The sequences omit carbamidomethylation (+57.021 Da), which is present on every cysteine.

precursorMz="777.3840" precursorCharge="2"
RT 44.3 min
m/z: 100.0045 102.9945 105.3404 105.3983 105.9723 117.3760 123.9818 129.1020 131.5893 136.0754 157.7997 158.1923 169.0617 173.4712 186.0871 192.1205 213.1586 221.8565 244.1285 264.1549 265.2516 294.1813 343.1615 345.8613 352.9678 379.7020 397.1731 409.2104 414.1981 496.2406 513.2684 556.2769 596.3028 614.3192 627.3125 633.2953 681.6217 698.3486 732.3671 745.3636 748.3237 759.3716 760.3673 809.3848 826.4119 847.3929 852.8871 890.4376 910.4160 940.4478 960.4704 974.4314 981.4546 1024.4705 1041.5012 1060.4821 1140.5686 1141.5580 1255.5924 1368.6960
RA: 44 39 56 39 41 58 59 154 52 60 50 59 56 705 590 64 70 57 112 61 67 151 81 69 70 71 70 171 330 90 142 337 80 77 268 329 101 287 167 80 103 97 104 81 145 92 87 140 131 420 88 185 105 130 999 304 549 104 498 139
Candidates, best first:
- ANLDVTNQAAFDKF - confident
Modifications: none; Elemental formula: C69H104N18O23; Cleavages seen: 11 of 13; Termini: one end was not made by the enzyme; Order taken from the database: A1-N2, K13-F14
Matched peaks: 1041.5012 (y9); 186.0871 (b2); 1140.5686 (y10); 1255.5924 (y11); 940.4478 (y8); 556.2769 (y4); 414.1981 (b4); 698.3486 (y6); 627.3125 (y5); 409.2104 (y3); 294.1813 (y2); 826.4119 (y7); 513.2684 (b5); 1368.6960 (y12); 910.4160 (b9-NH3); 1024.4705 (y9-NH3); 244.1285 (DK internal); 981.4546 (b10-NH3); 496.2406 (b5-NH3); 809.3848 (y7-NH3); 343.1615 (NLD internal); 596.3028 (b6-H2O); 614.3192 (b6); 397.1731 (b4-NH3); 169.0617 (b2-NH3)

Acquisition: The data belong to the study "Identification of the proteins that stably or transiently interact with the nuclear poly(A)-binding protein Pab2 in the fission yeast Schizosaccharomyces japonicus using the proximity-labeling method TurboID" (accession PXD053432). This sample is of Schizosaccharomyces japonicus origin. The sample: material: vegetative cells; genotype: Pab2-TurboID fusion; treatment: bait: Pab2-TurboID proximity labeling; extract: streptavidin enrichment of biotinylated proteins. The proteins were cleaved with trypsin. Peptides were fragmented with HCD and the spectra were recorded on Orbitrap Fusion.